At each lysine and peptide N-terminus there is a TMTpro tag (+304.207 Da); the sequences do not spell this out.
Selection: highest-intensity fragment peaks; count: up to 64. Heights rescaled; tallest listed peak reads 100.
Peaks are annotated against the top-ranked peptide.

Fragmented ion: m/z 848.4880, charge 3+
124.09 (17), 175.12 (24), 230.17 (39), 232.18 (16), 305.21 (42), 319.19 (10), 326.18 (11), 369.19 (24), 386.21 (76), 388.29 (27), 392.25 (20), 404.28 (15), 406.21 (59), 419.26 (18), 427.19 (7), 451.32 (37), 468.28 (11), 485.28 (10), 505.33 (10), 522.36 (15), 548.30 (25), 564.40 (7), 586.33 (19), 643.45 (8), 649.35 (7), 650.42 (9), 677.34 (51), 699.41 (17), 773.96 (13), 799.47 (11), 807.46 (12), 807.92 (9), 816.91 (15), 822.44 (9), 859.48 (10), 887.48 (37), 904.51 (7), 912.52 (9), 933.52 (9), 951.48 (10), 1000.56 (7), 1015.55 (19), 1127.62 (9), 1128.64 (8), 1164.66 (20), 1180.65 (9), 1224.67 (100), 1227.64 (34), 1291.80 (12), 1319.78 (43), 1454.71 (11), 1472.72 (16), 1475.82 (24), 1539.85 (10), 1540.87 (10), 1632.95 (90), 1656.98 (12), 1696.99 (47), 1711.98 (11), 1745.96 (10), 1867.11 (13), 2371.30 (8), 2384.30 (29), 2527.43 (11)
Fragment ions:
* 175.12 = y1
* 305.21 = cleaved tag
* 369.19 = y4-NH3
* 386.21 = y4
* 419.26 = b1
* 427.19 = int. PNTN
* 485.28 = y5
* 548.30 = b2
* 586.33 = y6
* 643.45 = int. PIK
* 649.35 = a3
* 677.34 = b3
* 699.41 = y7
* 807.46 = b9-H2O^2+
* 859.48 = a5
* 887.48 = b5
* 912.52 = y9
* 1127.62 = y11
* 1224.67 = y12
* 1319.78 = b6
* 1656.98 = y13
* 1745.96 = b10
* 1867.11 = y15
Top hit: NEEPIKPNTNVLTVPGGR
Confidence: high
Mods: only the fixed ones
Calculated mass: 2542.4364 Da
Error: +2.3 ppm
Cleavages seen: 13 of 17
Measured neutral mass: 2542.442 Da
Stretches of unproven order: P4-I5, N8-T9, P15-G17

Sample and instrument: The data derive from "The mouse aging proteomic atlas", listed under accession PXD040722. Organism: Mus musculus. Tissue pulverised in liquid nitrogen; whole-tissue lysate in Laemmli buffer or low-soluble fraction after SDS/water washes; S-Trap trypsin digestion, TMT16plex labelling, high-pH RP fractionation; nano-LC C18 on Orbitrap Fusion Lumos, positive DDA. Conditions of this sample: strain: C57BL/6J; genotype: wild type; mixed in run: ages 6, 15, 24 and 30 months. The protease used was trypsin. MS/MS acquired on Orbitrap Fusion Lumos.